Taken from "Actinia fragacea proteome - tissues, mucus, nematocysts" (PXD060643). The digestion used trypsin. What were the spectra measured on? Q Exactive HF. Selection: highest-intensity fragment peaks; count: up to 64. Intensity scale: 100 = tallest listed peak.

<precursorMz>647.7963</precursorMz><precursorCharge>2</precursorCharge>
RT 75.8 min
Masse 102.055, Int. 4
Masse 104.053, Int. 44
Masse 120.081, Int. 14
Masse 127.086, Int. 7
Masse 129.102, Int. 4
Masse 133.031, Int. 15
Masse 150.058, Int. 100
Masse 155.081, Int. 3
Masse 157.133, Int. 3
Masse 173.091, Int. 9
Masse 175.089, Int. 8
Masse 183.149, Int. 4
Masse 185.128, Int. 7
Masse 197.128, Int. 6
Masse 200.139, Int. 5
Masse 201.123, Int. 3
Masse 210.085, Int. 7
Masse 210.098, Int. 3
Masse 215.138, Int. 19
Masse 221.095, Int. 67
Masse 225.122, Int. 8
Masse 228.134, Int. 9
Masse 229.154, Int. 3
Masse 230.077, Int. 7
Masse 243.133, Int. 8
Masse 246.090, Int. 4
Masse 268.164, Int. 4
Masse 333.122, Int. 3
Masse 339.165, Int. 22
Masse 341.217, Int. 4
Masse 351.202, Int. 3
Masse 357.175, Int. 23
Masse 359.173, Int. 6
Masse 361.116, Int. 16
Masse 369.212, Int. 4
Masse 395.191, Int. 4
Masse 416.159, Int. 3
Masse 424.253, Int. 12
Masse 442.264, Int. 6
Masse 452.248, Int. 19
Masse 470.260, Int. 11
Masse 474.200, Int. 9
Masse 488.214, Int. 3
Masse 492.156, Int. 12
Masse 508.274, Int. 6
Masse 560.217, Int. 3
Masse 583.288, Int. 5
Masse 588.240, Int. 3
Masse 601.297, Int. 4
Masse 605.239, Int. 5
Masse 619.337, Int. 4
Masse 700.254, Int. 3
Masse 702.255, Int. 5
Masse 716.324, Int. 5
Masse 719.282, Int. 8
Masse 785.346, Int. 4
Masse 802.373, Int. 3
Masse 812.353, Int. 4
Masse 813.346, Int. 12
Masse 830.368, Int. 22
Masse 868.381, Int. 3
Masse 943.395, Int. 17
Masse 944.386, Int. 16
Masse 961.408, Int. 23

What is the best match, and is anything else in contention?
EINIMDNMIAM
Est. probability: 99%
Next best: none close

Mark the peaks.
102.055,a1+
104.053,imm. M
150.058,y1+
157.133,internal IA-CO
185.128,internal IA
200.139,internal IN-CO
215.138,a2+
221.095,y2+
225.122,b2-H2O+
228.134,internal IN
230.077,internal DN
243.133,b2+
246.090,internal NM
339.165,b3-H2O+
341.217,internal INI
357.175,b3+
359.173,internal NIM
361.116,internal MDN
442.264,a4+
452.248,b4-H2O+
470.260,b4+
474.200,internal NIMD
492.156,internal MDNM
583.288,b5-H2O+
601.297,b5+
716.324,b6+
802.373,a7+
812.353,b7-H2O+
813.346,b7-NH3+
830.368,b7+
943.395,b8-H2O+
944.386,b8-NH3+
961.408,b8+

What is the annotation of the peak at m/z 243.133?
Peak m/z 243.133 -> b2+: the first 2 residues (EI), charge 1+.

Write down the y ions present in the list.
y1 and y2.

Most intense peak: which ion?
The m/z 150.058 peak is y1+, meaning the last residue (M), charge 1+.